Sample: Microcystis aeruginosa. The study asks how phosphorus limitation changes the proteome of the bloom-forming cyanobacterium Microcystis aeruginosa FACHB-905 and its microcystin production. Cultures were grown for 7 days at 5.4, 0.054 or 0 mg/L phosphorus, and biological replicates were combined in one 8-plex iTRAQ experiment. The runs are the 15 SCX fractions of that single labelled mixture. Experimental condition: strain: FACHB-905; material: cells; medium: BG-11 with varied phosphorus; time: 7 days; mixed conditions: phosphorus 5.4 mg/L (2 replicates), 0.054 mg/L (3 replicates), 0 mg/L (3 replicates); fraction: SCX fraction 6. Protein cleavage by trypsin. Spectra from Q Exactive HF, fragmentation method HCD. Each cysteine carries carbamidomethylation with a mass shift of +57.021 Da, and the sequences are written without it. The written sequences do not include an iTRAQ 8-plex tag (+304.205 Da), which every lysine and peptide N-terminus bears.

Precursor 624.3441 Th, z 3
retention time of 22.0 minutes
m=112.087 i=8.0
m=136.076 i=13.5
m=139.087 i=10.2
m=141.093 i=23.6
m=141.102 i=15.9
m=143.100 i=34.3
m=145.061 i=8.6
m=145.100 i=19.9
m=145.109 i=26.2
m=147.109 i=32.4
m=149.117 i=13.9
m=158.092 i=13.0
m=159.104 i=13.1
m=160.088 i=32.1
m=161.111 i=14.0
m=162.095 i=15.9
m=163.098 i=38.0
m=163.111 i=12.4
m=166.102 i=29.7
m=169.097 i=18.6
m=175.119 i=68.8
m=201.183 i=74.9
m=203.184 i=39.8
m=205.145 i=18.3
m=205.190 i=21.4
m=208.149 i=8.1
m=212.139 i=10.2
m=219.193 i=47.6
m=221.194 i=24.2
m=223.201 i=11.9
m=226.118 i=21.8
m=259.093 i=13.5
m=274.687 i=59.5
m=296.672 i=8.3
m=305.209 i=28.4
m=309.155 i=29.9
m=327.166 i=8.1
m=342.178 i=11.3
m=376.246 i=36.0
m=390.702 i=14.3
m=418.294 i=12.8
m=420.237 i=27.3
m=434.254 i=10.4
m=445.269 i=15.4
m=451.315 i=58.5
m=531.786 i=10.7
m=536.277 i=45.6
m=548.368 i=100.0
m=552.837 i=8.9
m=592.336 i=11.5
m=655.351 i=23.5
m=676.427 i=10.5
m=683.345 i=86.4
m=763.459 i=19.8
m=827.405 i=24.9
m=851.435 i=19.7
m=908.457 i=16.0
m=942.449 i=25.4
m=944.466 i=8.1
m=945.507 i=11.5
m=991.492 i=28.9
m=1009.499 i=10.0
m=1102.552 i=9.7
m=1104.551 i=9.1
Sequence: ACFPAGTVSGAPK, probability 99%
Modifications: only the fixed ones; Elemental formula: C69[13C]14H135N21[15N]2O23S; Monoisotopic mass: 1870.0232 Da; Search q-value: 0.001; From protein: Anthranilate synthase component 1 (trpE, B0JGZ9); Taxon: Microcystis aeruginosa; Order not fixed by the main ion series: P4-A5, G10-A11
Peak labels: 226.118 is internal PAG; 274.687 is y2^2; 305.209 is tag ion; 327.166 is internal PAGT; 376.246 is b1; 451.315 is y1; 536.277 is b2; 548.368 is y2; 655.351 is a3; 676.427 is y4; 683.345 is b3; 763.459 is y5; 851.435 is b5; 908.457 is b6; 991.492 is b7-H2O; 1009.499 is b7